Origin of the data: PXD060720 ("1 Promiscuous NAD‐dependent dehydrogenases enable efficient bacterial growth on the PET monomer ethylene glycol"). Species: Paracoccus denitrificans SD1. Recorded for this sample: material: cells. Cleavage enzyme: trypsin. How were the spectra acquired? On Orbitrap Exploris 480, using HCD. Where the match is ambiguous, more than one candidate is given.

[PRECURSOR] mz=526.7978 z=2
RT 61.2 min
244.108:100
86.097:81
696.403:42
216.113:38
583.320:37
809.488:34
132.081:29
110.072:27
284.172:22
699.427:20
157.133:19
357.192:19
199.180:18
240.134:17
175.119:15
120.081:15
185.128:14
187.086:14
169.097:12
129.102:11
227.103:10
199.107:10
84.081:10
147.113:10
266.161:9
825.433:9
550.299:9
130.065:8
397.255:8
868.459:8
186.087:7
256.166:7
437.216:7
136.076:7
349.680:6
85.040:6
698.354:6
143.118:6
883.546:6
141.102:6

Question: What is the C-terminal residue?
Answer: Lysine, K.

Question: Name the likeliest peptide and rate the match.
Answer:
* GWLLGELHK | 99%

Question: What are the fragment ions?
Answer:
| m/z | ion |
|---|---|
| 84.08 | Imm-K-NH3 |
| 86.10 | Imm-L/I |
| 110.07 | Imm-H |
| 129.10 | y1-H2O |
| 147.11 | y1 |
| 216.11 | a2 |
| 244.11 | b2 |
| 266.16 | y2-H2O |
| 284.17 | y2 |
| 357.19 | b3 |
| 397.26 | y3 |
| 437.22 | GELH internal |
| 583.32 | y5 |
| 696.40 | y6 |
| 809.49 | y7 |

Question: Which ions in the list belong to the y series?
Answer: y1, y2, y3, y5, y6 and y7.

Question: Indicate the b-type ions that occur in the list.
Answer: b2 and b3.

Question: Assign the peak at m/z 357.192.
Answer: The ion observed at m/z 357.192 is b3. It represents the first 3 residues (GWL), charge 1+.